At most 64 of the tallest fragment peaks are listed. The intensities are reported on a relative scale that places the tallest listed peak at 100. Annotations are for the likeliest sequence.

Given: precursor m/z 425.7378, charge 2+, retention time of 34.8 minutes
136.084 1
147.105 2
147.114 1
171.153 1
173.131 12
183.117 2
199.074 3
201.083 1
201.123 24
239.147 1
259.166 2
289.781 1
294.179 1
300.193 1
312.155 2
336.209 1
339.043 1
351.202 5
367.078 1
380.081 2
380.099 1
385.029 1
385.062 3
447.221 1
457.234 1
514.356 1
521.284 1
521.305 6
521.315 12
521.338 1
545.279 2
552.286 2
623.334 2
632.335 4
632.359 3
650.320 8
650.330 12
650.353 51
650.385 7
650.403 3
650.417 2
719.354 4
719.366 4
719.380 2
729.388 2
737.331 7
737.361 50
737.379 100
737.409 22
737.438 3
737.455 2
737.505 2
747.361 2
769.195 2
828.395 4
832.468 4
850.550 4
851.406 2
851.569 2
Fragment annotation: 147.11 y1; 173.13 a2; 201.12 b2; 294.18 y2; 312.16 b3-H2O; 351.20 y3; 521.31 y5; 632.34 y6-H2O; 650.35 y6; 719.37 y7-H2O; 737.38 y7
Proposed sequence: ISEGLGFK
Conf.: 75%
Other candidates: ISENLFK, probability 25%
Another sequence also explains some of the peaks.
Measured neutral mass: 849.461 Da

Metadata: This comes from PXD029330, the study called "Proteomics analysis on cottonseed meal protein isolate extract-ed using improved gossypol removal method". The sample comes from Gossypium hirsutum. Recorded for this sample: material: cottonseed meal protein isolate; treatment: gossypol removal (phosphoric acid in ethanol). Digestion was done with trypsin. The data come from TripleTOF 6600.